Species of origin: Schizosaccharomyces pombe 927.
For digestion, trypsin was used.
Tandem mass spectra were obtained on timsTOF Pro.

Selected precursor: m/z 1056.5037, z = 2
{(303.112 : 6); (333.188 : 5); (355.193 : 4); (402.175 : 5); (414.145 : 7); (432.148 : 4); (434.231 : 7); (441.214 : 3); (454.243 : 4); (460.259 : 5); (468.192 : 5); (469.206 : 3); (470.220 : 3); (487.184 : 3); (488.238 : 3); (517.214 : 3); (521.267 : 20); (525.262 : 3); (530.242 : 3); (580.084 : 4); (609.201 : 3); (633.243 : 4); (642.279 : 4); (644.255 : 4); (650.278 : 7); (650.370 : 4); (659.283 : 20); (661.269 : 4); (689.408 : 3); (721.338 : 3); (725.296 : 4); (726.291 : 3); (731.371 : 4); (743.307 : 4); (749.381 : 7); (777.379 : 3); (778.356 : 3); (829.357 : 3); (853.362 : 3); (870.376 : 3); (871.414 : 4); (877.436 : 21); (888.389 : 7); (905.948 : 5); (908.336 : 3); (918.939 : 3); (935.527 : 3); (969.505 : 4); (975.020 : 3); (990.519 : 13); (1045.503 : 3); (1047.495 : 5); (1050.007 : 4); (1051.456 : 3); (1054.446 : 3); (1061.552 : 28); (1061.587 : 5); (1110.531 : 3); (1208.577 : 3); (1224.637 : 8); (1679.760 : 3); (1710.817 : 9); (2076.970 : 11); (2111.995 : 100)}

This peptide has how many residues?
19 amino acid residues.

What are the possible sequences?
NGMVQETQYALQDISTTGR
Probability correct: 99%
Alternatives: -

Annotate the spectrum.
303.11 [b3], 333.19 [y3], 402.18 [b4], 434.23 [y4], 521.27 [y5], 530.24 [b5], 659.28 [b6], 731.37 [y7-H2O], 743.31 [b7-NH3], 749.38 [y7], 870.38 [b8-H2O], 877.44 [y8], 888.39 [b8], 990.52 [y9], 1047.50 [parent-H2O++], 1051.46 [b9], 1061.55 [y10], 1224.64 [y11], 1710.82 [y15], 2112.00 [parent]

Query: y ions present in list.
y3, y4, y5, y7, y8, y9, y10, y11 and y15.